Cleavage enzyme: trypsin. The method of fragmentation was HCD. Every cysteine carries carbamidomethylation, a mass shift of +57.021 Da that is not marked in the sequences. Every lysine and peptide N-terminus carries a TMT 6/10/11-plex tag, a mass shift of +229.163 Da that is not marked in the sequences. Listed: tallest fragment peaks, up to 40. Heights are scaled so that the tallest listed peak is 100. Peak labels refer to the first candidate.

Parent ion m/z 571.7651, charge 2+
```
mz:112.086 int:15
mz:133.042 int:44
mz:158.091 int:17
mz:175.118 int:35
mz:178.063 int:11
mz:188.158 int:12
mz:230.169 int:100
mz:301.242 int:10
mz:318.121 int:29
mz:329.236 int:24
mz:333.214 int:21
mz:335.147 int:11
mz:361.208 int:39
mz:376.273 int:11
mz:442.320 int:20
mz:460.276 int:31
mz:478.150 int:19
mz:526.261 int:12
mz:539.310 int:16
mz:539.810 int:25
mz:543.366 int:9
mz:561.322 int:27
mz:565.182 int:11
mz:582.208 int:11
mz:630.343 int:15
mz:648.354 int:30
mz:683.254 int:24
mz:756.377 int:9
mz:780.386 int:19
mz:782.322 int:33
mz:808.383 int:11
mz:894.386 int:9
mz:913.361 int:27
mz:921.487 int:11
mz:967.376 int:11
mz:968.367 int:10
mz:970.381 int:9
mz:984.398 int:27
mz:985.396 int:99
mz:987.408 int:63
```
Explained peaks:
| m/z | ion |
|---|---|
| 175.118 | y1 |
| 335.147 | y2 |
| 582.208 | y4 |
| 683.254 | y5 |
| 782.322 | y6 |
| 361.208 | b1 |
| 460.276 | b2 |
| 561.322 | b3 |
| 648.354 | b4 |
| 808.383 | b5 |
| 158.091 | y1-NH3 |
| 318.121 | y2-NH3 |
| 478.150 | y3-NH3 |
| 565.182 | y4-NH3 |
| 630.343 | b4-H2O |
| 333.214 | a1 |
| 780.386 | a5 |
| 112.086 | imm R-NH3 |
| 133.042 | imm C(cam) |
| 230.169 | intact tag |
Sequence: MVTSCCR
Match confidence: high
Intensity explained: 56%
Residues whose order the peaks leave open: none